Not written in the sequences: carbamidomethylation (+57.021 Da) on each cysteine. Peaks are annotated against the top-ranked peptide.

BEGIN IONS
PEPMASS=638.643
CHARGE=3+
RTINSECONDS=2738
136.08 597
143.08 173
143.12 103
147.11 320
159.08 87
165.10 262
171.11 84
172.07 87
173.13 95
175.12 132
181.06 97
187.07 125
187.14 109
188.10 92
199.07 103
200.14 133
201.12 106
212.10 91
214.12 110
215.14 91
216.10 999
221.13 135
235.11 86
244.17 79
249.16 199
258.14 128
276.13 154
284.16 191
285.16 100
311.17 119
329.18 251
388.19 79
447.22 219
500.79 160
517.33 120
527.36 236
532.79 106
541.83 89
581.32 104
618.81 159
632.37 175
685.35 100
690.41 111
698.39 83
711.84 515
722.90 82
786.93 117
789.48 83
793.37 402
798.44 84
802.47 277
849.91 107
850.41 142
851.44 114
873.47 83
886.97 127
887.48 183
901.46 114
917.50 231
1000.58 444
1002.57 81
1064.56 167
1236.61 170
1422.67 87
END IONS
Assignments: y1 (147.11) | y4 (517.33) | y5 (632.37) | y7 (802.47) | y8 (917.50) | y9 (1064.56) | y9^2+ (532.79) | y11 (1236.61) | y11^2+ (618.81) | y13 (1422.67) | y13^2+ (711.84) | y14^2+ (793.37) | y15^2+ (849.91) | b2 (216.10) | b3 (329.18) | y2-H2O (258.14) | b2-NH3 (199.07) | b3-H2O (311.17) | a2 (188.10) | int GI-CO (143.12) | int AD-CO (159.08) | int GI (171.11) | int AD (187.07) | int YA (235.11) | immonium Y (136.08) | y15^2+ isotope (850.41)
Sequences that fit:
- TNLYADGDFDGIDKLEK | 0.99
PTMs: none | Formula: C84H128N20O31 | Theoretical neutral mass: 1912.9054 Da | Cleavages seen: 10 of 16 | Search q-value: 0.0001

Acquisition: Digestion was done with trypsin.